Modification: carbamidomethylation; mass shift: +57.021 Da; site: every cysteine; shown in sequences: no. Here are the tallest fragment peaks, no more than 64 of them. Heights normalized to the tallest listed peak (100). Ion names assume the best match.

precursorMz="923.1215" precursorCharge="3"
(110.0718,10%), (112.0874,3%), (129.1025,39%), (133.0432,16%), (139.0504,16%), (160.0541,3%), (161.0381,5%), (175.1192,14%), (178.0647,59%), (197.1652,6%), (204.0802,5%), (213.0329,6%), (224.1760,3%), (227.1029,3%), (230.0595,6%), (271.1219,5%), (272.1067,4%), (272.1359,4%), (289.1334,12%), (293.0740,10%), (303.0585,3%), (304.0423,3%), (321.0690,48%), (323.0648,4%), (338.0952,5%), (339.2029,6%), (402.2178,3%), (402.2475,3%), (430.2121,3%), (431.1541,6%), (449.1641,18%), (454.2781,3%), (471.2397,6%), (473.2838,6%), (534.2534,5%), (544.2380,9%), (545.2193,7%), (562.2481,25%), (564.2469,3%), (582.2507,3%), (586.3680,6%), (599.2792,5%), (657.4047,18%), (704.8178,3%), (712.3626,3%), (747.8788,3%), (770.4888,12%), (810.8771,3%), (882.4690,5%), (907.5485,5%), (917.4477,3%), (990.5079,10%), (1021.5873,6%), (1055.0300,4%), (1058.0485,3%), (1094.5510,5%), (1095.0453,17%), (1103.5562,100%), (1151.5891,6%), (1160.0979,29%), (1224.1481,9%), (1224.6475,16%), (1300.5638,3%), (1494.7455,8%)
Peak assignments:
  175.1192 y_1
  402.2475 y_3
  473.2838 y_4
  586.3680 y_5
  657.4047 y_6
  770.4888 y_7
  907.5485 y_8
  454.2781 y_8 2+
  1021.5873 y_9
  1494.7455 y_13
  747.8788 y_13 2+
  882.4690 y_15 2+
  990.5079 y_17 2+
  1055.0300 y_18 2+
  1103.5562 y_19 2+
  1160.0979 y_20 2+
  1224.1481 y_21 2+
  321.0690 b_2
  449.1641 b_3
  562.2481 b_4
  272.1359 y_2-NH3
  1094.5510 y_19-H2O 2+
  1095.0453 y_19-NH3 2+
  1151.5891 y_20-NH3 2+
  303.0585 b_2-H2O
  431.1541 b_3-H2O
  544.2380 b_4-H2O
  545.2193 b_4-NH3
  133.0432 a_1
  293.0740 a_2
  534.2534 a_4
  917.4477 parent-NH3 3+
  227.1029 int(PE)
  289.1334 int(CK)
  402.2178 int(CKL)
  599.2792 int(PESER)
  712.3626 int(PESERL)
  110.0718 imm H
  112.0874 imm R-NH3
  1224.6475 y_21 2+ 13C
Best hit: CCKLPESERLPCSENHLALALNR (confident)
Monoisotopic mass: 2766.3364 Da; Mass error: +2.3 ppm; Share of listed intensity explained: 70%; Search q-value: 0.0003; Species: Equus caballus; Observed mass: 2766.343 Da

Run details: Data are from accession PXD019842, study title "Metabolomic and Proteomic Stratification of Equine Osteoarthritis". This one is from Equus caballus. Sample conditions: material: synovial fluid; extract: native (no depletion). The peptides result from digestion with trypsin. Instrument of acquisition: Q Exactive.